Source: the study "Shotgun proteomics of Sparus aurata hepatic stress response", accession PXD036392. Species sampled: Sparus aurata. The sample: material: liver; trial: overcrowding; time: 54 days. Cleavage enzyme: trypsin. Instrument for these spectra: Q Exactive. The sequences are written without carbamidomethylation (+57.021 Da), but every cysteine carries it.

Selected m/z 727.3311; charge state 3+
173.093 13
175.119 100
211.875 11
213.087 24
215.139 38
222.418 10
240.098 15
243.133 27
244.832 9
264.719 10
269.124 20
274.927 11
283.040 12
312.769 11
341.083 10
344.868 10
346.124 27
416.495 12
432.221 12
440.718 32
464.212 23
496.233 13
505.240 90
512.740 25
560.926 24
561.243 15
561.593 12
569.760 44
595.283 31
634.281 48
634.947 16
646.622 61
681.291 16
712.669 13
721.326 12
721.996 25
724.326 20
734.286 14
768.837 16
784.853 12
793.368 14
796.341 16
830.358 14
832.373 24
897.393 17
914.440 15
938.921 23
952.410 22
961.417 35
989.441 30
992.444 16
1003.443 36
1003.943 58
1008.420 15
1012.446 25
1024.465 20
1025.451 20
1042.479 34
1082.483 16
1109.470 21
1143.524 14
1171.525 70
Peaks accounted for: 175.119 (y1 +R) | 432.221 (y3 +QE) | 595.283 (y4 +Y) | 724.326 (y5 +E) | 440.718 (y6 2+ +R) | 505.240 (y7 2+ +E) | 569.760 (y8 2+ +E) | 634.281 (y9 2+ +E) | 646.622 (y14 3+) | 243.133 (b2 +LE) | 1042.479 (b8) | 1171.525 (b9 +E) | 938.921 (b14 2+) | 1003.443 (b15 2+ +E) | 992.444 (y7-NH3) | 496.233 (y7-H2O 2+) | 561.243 (y8-NH3 2+) | 832.373 (y12-NH3 2+) | 1024.465 (b8-H2O) | 1025.451 (b8-NH3) | 512.740 (b8-H2O 2+) | 784.853 (b12-NH3 2+) | 215.139 (a2) | 1143.524 (a9) | 721.326 (precursor-H2O 3+) | 1003.943 (b15 2+ isotope)
Candidates, best first:
1. LEQEQREEEEREYQER: 99%
Modified residues: none
Error: -2.9 ppm
Bonds covered: 10 of 15
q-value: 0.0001
Protein: Eukaryotic translation initiation factor 3 subunit A (EIF3A, A0A671XTV4)
Protein's organism: Sparus aurata